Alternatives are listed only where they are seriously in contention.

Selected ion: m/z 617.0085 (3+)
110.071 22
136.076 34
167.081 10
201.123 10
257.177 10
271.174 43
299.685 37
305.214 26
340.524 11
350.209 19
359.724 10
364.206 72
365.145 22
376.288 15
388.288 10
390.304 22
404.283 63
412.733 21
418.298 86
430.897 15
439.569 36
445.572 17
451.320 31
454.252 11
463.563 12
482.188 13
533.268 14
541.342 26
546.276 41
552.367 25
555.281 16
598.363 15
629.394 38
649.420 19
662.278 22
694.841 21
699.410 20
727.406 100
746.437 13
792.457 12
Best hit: (tmtpro)-IPNYQLS(ph)PTK(tmtpro) [0.99]
Monoisotopic mass: 1848.0043 Da; Mass error: -0.4 ppm; Explained intensity: 29%; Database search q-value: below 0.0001; Protein: Nibrin (NBN, O60934); Residues: 426-435; Measured neutral mass: 1848.004 Da; Stretches of unproven order: P2-N3, Q5-S7
Ion assignments:
110.071 22 ?
136.076 34 imm. Y
167.081 10 ?
201.123 10 ?
257.177 10 ?
271.174 43 ?
299.685 37 ?
305.214 26 tag ion
340.524 11 ?
350.209 19 ?
359.724 10 y4-H3PO4^2
364.206 72 ?
365.145 22 ?
376.288 15 ?
388.288 10 ?
390.304 22 a1
404.283 63 ?
412.733 21 ?
418.298 86 b1
430.897 15 ?
439.569 36 ?
445.572 17 ?
451.320 31 y1
454.252 11 ?
463.563 12 ?
482.188 13 ?
533.268 14 ?
541.342 26 ?
546.276 41 ?
552.367 25 y2
555.281 16 ?
598.363 15 ?
629.394 38 b3
649.420 19 y3
662.278 22 ?
694.841 21 ?
699.410 20 ?
727.406 100 ?
746.437 13 ?
792.457 12 b4

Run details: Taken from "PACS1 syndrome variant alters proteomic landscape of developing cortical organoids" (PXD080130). The analysed material came from Homo sapiens. Sample details: material: cortical organoids. Proteins were subjected to digestion with trypsin. How were the spectra acquired? On Orbitrap Fusion Lumos, using HCD.